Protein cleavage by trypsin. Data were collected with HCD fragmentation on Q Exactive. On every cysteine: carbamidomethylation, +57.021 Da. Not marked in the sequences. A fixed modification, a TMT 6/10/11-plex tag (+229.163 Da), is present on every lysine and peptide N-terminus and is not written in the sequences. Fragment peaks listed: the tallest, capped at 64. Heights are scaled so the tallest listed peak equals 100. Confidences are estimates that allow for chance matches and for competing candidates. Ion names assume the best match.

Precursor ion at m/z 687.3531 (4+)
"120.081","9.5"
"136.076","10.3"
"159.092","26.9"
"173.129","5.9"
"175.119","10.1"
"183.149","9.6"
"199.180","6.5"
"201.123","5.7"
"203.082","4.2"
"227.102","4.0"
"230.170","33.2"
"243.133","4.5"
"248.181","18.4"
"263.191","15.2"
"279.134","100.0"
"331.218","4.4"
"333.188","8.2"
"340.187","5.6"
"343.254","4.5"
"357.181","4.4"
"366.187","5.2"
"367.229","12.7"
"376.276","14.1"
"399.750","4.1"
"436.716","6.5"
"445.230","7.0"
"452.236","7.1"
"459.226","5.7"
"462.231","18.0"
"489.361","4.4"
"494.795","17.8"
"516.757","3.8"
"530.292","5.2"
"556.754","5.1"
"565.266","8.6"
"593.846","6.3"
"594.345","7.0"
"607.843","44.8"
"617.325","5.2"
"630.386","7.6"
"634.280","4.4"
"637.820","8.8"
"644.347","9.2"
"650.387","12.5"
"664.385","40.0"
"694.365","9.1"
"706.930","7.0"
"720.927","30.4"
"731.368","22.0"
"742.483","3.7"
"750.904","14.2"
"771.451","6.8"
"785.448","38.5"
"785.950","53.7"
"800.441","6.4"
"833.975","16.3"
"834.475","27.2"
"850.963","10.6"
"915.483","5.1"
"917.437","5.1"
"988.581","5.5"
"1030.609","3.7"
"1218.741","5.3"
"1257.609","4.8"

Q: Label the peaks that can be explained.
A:
136.08 imm Y
159.09 imm W
175.12 y1+
230.17 cleaved tag
333.19 y3+
357.18 b4-H2O++
366.19 b4++
367.23 b1+
452.24 y8++
459.23 b5++
462.23 y4+
516.76 y9++
530.29 b2+
565.27 b7-H2O++
617.33 b3+
634.28 y6+
637.82 y11++
694.37 y12++
731.37 b4+
750.90 y13++
800.44 y14++
850.96 y15++
915.48 y16++
1257.61 y11-NH3+

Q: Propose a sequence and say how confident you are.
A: HYSNWETVLILEELRGDEGTR
Confidence in the match: very high, 99%
Could also be: nothing close

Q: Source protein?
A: 5'-nucleotidase domain-containing protein 1 (NT5DC1, Q5TFE4), residues 324 to 344.

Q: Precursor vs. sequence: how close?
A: The calculated m/z is 687.3554, so the error is -3.3 ppm.

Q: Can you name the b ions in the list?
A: b1, b2, b3, b4 and b5.